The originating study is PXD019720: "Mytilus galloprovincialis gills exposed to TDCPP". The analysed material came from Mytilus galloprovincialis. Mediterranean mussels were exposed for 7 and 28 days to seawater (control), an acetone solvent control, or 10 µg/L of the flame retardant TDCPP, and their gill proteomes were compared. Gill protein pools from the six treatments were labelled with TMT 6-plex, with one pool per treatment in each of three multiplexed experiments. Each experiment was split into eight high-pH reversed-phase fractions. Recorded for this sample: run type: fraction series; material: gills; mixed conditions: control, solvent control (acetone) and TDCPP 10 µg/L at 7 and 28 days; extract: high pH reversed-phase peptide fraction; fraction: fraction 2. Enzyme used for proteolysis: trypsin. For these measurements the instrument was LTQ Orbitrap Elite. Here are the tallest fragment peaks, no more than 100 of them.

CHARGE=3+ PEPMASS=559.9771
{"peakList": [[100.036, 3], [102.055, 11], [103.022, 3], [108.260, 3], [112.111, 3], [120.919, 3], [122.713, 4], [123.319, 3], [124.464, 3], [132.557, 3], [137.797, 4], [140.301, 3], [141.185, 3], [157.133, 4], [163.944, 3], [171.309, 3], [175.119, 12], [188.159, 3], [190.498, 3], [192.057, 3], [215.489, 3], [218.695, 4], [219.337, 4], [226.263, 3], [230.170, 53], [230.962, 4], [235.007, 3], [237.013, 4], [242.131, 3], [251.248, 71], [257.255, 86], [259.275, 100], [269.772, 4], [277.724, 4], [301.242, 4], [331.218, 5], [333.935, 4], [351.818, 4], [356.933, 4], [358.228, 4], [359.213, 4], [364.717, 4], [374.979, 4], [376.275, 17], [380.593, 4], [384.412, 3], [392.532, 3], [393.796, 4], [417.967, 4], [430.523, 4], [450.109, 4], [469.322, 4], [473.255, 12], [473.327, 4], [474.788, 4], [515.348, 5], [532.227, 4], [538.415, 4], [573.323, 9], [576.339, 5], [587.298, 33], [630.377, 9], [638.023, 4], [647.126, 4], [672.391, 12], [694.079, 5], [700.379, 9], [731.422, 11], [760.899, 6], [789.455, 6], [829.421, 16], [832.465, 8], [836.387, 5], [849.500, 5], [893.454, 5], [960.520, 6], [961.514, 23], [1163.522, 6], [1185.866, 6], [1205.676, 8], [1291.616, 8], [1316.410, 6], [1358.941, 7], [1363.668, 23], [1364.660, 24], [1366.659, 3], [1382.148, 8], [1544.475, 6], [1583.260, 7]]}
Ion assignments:
  102.055 immonium E
  230.170 tag ion
  331.218 a1
  359.213 b1
  376.275 y1
  473.255 b2
  515.348 y2-NH3
  587.298 b3
  630.377 y3-NH3
  672.391 a4
  700.379 b4
  731.422 y4-NH3
  829.421 b5
  832.465 y5-NH3
  849.500 y5
  961.514 y6-NH3
  1205.676 y8
Candidates, best first:
1) (tmt)-ENNLETTDRK(tmt): near certain
Chemical formula: C64[13C]8H122N18[15N]2O25
Theoretical neutral mass: 1676.9099 Da
Cleavages seen: 6 of 9
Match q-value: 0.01
Organism: Mytilus galloprovincialis
Measured neutral mass: 1676.909 Da
Residues whose order the peaks leave open: T6-R9